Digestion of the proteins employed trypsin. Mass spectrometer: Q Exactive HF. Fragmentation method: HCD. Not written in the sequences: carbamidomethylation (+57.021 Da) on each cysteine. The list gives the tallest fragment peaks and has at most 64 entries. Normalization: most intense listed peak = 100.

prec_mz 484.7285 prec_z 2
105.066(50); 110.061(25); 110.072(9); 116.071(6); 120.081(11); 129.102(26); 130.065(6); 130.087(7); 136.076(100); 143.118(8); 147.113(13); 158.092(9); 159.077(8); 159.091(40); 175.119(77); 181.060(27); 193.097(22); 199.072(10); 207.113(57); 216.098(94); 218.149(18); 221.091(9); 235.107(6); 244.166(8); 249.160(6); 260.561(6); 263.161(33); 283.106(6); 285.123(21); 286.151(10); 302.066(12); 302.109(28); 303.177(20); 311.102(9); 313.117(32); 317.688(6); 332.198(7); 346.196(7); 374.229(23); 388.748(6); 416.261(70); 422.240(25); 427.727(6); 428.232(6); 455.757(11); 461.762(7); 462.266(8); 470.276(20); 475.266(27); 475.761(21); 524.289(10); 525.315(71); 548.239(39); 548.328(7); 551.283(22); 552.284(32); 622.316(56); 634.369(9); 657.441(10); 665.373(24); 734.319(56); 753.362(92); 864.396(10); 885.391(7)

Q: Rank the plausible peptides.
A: SQMAEGFAK - near certain, 99%

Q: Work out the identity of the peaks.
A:
* 147.11 = y1+
* 218.15 = y2+
* 422.24 = y4+
* 551.28 = y5+
* 622.32 = y6+
* 753.36 = y7+
* 216.10 = b2+
* 129.10 = y1-H2O+
* 130.09 = y1-NH3+
* 864.40 = y8-NH3+
* 199.07 = b2-NH3+
* 120.08 = F immonium

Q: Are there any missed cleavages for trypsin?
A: There are none.

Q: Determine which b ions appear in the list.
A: b2.

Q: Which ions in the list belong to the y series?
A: y1, y2, y4, y5, y6 and y7.

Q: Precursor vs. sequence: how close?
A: The error is -0.9 ppm relative to the theoretical m/z of 484.7289.